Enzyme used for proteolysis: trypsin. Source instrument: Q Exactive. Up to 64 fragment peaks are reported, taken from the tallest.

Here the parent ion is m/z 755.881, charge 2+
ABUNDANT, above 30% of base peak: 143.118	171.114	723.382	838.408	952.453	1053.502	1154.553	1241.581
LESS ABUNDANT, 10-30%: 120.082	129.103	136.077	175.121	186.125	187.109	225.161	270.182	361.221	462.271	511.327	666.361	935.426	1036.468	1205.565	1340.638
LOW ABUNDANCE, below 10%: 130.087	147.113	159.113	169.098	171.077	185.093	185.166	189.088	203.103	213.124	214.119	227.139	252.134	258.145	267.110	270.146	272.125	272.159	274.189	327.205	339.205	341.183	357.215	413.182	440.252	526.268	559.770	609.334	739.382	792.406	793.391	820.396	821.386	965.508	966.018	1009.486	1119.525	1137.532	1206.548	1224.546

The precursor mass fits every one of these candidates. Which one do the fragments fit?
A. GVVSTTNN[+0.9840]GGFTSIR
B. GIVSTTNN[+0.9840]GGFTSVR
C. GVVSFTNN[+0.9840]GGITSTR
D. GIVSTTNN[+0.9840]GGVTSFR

Selected: B, GIVSTTNN[+0.9840]GGFTSVR.

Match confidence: secure, 99%
Ion assignments: 120.082 [imm F], 143.118 [a2], 159.113 [int VS-CO], 169.098 [int VS-H2O], 171.077 [int ST-H2O], 171.114 [b2], 175.121 [y1], 185.093 [int TT-H2O], 187.109 [int VS], 189.088 [int ST], 203.103 [int TT], 270.182 [b3], 274.189 [y2], 339.205 [b4-H2O], 357.215 [b4], 361.221 [y3], 440.252 [b5-H2O], 462.271 [y4], 609.334 [y5], 666.361 [y6], 723.382 [y7], 820.396 [y8-H2O], 821.386 [y8-NH3], 838.408 [y8], 935.426 [y9-NH3], 952.453 [y9], 1036.468 [y10-NH3], 1053.502 [y10], 1137.532 [y11-NH3], 1154.553 [y11], 1224.546 [y12-NH3], 1241.581 [y12], 1340.638 [y13]